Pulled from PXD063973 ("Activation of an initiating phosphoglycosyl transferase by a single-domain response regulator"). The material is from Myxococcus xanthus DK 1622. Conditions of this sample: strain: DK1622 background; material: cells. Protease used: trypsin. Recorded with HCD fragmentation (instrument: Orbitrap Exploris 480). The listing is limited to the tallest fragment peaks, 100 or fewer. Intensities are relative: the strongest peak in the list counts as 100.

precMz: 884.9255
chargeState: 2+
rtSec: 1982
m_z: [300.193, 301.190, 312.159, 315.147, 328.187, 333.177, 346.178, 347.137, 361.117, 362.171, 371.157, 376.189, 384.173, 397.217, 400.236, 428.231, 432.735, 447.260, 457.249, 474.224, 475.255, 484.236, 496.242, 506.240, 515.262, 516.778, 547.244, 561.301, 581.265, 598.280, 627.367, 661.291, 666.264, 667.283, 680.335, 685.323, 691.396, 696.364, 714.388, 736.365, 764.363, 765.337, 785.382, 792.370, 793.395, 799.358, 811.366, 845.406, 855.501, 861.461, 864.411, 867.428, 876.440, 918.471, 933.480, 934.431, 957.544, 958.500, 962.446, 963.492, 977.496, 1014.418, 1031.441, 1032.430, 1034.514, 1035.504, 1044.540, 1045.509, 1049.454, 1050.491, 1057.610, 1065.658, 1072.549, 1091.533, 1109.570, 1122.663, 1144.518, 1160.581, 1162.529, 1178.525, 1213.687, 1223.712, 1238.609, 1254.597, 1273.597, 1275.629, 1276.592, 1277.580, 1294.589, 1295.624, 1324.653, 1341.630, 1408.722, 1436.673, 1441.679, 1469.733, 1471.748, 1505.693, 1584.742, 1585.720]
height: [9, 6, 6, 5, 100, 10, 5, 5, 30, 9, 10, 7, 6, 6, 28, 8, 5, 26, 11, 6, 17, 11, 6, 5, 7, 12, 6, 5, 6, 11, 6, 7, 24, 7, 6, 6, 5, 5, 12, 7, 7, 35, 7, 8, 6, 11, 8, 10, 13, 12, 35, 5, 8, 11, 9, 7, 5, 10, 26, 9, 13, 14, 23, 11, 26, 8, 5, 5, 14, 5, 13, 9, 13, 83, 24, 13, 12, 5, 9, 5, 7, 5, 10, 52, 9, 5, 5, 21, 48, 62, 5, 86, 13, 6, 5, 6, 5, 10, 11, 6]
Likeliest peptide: IAGWSYGGLVVC[+57.0215]EMAR - 99%
Modifications: carbamidomethylation on C12
Error: -4.1 ppm
Matched intensity: 32%
Bonds covered: 11 of 15
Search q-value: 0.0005
Protein: Non-ribosomal peptide synthetase (MXAN_4296, Q1D4F2)
Residues: 1214-1229
Protein's organism: Myxococcus xanthus
Precursor neutral mass: 1767.836 Da
Marked peaks:
m/z 315.147: internal AGW
m/z 400.236: a4
m/z 428.231: b4
m/z 506.240: y4
m/z 515.262: b5
m/z 666.264: y5
m/z 764.363: y13^2
m/z 765.337: y6
m/z 792.370: b8
m/z 864.411: y7
m/z 977.496: y8
m/z 1034.514: y9
m/z 1091.533: y10
m/z 1254.597: y11
m/z 1341.630: y12
m/z 1505.693: b14-H2O
m/z 1584.742: y14